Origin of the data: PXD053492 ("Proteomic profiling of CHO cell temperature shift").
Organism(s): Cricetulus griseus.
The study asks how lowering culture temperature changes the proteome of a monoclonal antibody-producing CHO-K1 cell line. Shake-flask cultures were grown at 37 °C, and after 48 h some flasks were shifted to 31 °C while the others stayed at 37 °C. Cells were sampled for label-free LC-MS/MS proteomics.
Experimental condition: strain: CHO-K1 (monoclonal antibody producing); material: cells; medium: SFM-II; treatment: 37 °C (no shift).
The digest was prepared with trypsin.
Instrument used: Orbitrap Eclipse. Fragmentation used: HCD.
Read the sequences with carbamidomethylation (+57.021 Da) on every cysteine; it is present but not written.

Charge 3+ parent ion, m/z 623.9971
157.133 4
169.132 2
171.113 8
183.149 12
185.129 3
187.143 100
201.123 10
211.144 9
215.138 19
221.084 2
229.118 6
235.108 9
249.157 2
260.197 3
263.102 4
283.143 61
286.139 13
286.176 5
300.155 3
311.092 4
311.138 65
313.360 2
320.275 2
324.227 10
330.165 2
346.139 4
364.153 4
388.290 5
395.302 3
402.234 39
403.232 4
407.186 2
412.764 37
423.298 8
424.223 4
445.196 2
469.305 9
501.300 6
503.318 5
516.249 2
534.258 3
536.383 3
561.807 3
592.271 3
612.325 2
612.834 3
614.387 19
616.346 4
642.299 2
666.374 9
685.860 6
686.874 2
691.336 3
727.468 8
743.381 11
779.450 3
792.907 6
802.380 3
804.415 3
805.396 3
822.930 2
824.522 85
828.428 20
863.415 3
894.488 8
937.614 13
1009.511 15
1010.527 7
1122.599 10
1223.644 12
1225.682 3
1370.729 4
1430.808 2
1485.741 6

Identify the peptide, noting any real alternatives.
TIAVDFTLDDIYDKIK (prob. 99%)

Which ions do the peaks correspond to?
y2 at 260.197; y3 at 388.290; y4 at 503.318; y5 at 666.374; y7 at 894.488; y8 at 1009.511; y9 at 1122.599; y9 2+ at 561.807; y10 at 1223.644; y10 2+ at 612.325; y11 at 1370.729; y11 2+ at 685.860; y12 at 1485.741; y12 2+ at 743.381; y13 2+ at 792.907; y14 2+ at 828.428; b2 at 215.138; b3 at 286.176; a2 at 187.143; int AVD at 286.139; int TLD at 330.165
Further peaks fit a co-eluting peptide: FYLPILVPSAK [z=2] - b2 at 311.138; y4 at 402.234; b3 at 424.223; y5 at 501.300; y6 at 614.387; y7 at 727.468; y8 at 824.522